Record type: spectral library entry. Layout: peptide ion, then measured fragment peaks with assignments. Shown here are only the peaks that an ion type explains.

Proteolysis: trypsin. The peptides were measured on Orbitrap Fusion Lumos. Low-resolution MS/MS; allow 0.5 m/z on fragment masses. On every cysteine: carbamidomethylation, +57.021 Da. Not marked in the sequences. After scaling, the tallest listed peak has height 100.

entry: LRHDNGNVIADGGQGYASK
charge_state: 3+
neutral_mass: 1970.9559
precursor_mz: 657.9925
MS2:
234.18 (2) <y2>
305.36 (3) <y3>
347.35 (5) <b6++>
390.25 (9) <b3-NH3>
404.28 (79) <b7++>
453.96 (73) <b8++>
510.46 (10) <b9++>
522.38 (4) <b4>
525.28 (9) <y5>
546.02 (8) <b10++>
603.45 (6) <b11++>
636.41 (5) <b5>
653.39 (4) <y6>
710.42 (9) <y7>
767.46 (30) <y8>
779.43 (2) <a7>
790.44 (4) <b7-NH3>
807.40 (46) <b7>
864.41 (4) <y9-H2O>
878.51 (20) <a8>
882.45 (48) <y9>
889.46 (4) <b8-NH3>
906.51 (51) <b8>
935.44 (8) <y10-H2O>
936.41 (2) <y10-H2O isotope>
953.48 (100) <y10>
1019.57 (10) <b9>
1066.53 (38) <y11>
1090.62 (3) <b10>
1165.65 (3) <y12>
P(correct): 99%

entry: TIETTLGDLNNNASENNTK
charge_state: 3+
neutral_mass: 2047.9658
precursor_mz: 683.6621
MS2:
187.21 (62) <a2>
215.22 (21) <b2>
344.25 (13) <b3>
427.29 (13) <b4-H2O>
476.33 (21) <y4>
528.32 (22) <b5-H2O>
546.39 (13) <b5>
605.33 (28) <y5>
635.10 (11) <b12-H2O++>
641.48 (17) <b6-H2O>
659.44 (14) <b6>
674.36 (14) <y6-H2O>
692.43 (100) <y6>
763.40 (65) <y7>
803.24 (13) <y15++>
813.49 (16) <b8-H2O>
831.55 (25) <b8>
835.66 (12) <b16-H2O++>
860.44 (21) <y8-NH3>
877.47 (41) <y8>
974.53 (20) <y18++>
991.47 (34) <y9>
1088.53 (31) <y10-NH3>
1105.51 (33) <y10>
1373.64 (19) <y13-NH3>
1390.69 (21) <y13>
P(correct): 99%

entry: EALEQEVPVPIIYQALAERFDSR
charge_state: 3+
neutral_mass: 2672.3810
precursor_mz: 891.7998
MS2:
201.17 (3) <b2>
262.16 (9) <y2>
314.20 (2) <b3>
553.37 (2) <b5-H2O>
571.32 (2) <b5>
682.42 (4) <b6-H2O>
700.39 (3) <b6>
840.29 (16) <y14++>
880.50 (2) <y7>
938.32 (100) <y16++>
987.84 (28) <y17++>
1052.36 (23) <y18++>
1107.84 (13) <y19-NH3++>
1116.38 (19) <y19++>
1171.85 (5) <y20-H2O++>
1180.86 (14) <y20++>
1338.73 (3) <y11-NH3>
1355.71 (2) <y11>
1468.80 (2) <y12>
1661.90 (3) <y14-NH3>
1678.92 (2) <y14>
P(correct): 99%

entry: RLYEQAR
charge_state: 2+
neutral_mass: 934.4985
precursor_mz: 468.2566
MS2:
157.13 (8) <y1-H2O>
158.11 (14) <y1-NH3>
175.19 (31) <y1>
229.26 (8) <y2-NH3>
374.23 (35) <y3>
433.42 (21) <b3>
503.23 (11) <y4>
534.36 (11) <a4>
545.27 (8) <b4-NH3>
562.31 (59) <b4>
563.20 (6) <b4 isotope>
666.31 (62) <y5>
673.46 (15) <b5-NH3>
690.42 (54) <b5>
733.44 (53) <a6>
744.41 (15) <b6-NH3>
761.46 (56) <b6>
779.43 (100) <y6>
P(correct): 99%

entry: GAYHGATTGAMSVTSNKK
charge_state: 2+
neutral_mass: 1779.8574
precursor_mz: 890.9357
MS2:
401.20 (15) <a4>
429.23 (19) <b4>
476.35 (7) <y4>
486.18 (15) <b5>
529.35 (9) <a6>
557.22 (15) <b6>
577.38 (22) <y5>
630.40 (6) <a7>
640.30 (7) <b7-H2O>
658.23 (8) <b7>
676.61 (6) <y6>
745.61 (68) <y15++>
763.54 (20) <y7>
816.53 (12) <b9>
826.91 (30) <y16++>
882.21 (50) <prec-H2O++>
965.67 (6) <y9>
1018.51 (12) <b11>
1022.60 (20) <y10>
1087.59 (10) <b12-H2O>
1105.59 (13) <b12>
1123.73 (25) <y11>
1186.59 (18) <b13-H2O>
1204.58 (12) <b13>
1206.82 (7) <y12-H2O>
1224.72 (37) <y12>
1287.64 (8) <b14-H2O>
1295.77 (30) <y13>
1305.69 (7) <b14>
1352.76 (100) <y14>
1488.80 (10) <b16-H2O>
1506.86 (8) <b16>
P(correct): 99%